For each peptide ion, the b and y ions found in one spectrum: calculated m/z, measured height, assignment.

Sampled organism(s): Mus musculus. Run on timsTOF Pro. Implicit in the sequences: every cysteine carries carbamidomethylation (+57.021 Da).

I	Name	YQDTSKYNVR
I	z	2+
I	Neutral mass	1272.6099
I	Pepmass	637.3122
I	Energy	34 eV
peak(388.230, 62) <y3>
peak(407.156, 100) <b3>
peak(508.204, 23) <b4>
peak(551.294, 45) <y4>
peak(679.389, 60) <y5>
peak(766.421, 47) <y6>
peak(867.468, 33) <y7>
peak(982.495, 59) <y8>

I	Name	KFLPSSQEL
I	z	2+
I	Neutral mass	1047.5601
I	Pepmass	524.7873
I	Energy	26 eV
peak(389.203, 33) <y3>
peak(389.255, 49) <b3>
peak(486.307, 6) <b4>
peak(563.267, 31) <y5>
peak(573.340, 35) <b5>
peak(660.320, 100) <y6>
peak(660.372, 16) <b6>
peak(773.404, 18) <y7>
peak(788.430, 54) <b7>
peak(917.473, 52) <b8>

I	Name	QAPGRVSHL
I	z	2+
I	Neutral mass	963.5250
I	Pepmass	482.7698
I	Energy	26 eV
peak(356.193, 23) <y3>
peak(455.261, 17) <y4>
peak(609.347, 39) <b6>
peak(668.384, 17) <y6>
peak(696.379, 8) <b7>
peak(765.437, 100) <y7>
peak(833.438, 23) <b8>
peak(836.474, 30) <y8>